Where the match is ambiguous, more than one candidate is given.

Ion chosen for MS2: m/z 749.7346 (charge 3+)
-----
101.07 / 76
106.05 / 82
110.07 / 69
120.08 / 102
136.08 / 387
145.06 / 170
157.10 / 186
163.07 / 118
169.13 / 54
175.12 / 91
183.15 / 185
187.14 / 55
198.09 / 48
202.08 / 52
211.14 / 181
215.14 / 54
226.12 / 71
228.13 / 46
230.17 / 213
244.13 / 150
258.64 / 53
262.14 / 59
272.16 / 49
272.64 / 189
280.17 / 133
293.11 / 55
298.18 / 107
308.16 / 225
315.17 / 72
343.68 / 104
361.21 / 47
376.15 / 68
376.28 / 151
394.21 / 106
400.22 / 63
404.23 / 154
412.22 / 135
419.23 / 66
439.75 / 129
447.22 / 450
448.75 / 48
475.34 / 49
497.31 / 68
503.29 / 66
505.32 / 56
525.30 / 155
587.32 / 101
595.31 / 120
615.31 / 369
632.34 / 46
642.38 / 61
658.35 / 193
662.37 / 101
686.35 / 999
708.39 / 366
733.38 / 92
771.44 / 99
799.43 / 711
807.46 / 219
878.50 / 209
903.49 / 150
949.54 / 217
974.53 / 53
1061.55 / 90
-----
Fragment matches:
  106.05 y1 +S
  163.07 y2 +G
  262.14 y3 +V
  361.21 y4 +V
  447.22 b2 +[TMT6plex]-GC[Carbamidomethyl]
  615.31 b4 +PA
  686.35 b5 +A
  799.43 b6 +L
  145.06 y2-H2O
  244.13 y3-H2O
  400.22 y5-H2O
  419.23 a2
  587.32 a4
  658.35 a5
  771.44 a6
  272.16 int TLG
  280.17 int PLS-H2O
  298.18 int PLS
  315.17 int LSN
  412.22 int PLSN
  525.30 int PLSNL
  136.08 Imm-Y
  230.17 whole tag
Best candidate: [TMT6plex]-GC[Carbamidomethyl]PAALPLSNLYETLGVVGS (90%)
Mods: a TMT 6/10/11-plex tag on the N-terminus and carbamidomethylation on C2 | Precursor mass error: +0.0 ppm | Share of listed intensity explained: 52% | Bonds covered: 8 of 19 | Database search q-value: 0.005 | From protein: Transforming growth factor-beta-induced protein ig-h3 (TGFBI, Q15582) | Precursor neutral mass: 2246.182 Da | Cleavage: one end was not made by the enzyme | Order not fixed by the main ion series: G1-C2, P3-A4, P7-G16

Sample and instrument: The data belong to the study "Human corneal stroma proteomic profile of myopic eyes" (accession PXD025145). The biological source of the sample is Homo sapiens. Recorded for this sample: run type: fraction series; material: corneal stroma tissue (surgical lenticule); clinical group: myopia; tmt channels: low myopia (3 pools) and high myopia (3 pools); fraction: fraction 14. The enzyme used for digestion was trypsin. MS instrument: Q Exactive | fragmentation: HCD.